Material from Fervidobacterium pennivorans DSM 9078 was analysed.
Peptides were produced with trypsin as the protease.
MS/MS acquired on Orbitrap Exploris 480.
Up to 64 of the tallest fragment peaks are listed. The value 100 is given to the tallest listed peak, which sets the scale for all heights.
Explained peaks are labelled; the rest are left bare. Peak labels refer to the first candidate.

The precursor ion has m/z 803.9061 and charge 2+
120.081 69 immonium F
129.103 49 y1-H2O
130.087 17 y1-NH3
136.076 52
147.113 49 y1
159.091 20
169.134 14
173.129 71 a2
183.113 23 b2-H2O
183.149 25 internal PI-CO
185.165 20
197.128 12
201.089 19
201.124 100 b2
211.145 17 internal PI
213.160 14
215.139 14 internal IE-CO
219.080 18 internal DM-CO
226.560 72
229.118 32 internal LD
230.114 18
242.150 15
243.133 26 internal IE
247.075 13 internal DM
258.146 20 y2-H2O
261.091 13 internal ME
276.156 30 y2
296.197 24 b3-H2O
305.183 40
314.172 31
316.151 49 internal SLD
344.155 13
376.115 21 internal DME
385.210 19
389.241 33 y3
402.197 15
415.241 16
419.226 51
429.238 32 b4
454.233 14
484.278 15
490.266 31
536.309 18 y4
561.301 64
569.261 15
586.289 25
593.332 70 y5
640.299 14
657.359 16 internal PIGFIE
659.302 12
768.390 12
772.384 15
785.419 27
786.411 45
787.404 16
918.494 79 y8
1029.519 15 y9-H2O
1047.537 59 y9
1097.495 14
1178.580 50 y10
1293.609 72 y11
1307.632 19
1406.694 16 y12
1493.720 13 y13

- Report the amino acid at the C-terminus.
  Residue: lysine (K).

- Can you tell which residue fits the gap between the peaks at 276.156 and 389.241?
  Spacing 113.085 -> leucine or isoleucine (L/I), residue mass 113.084.

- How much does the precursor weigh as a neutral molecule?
  1605.798 Da = 2 × (m/z − 1.00728).

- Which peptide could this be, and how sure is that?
  1. LSLDMEDPIGFIEK (0.99)

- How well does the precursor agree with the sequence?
  Since the calculated m/z is 803.9053, the error works out to +1.0 ppm.

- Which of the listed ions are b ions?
  b2 and b4.

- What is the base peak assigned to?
  You are looking at b2 at m/z 201.124, which corresponds to the first 2 residues (LS), charge 1+.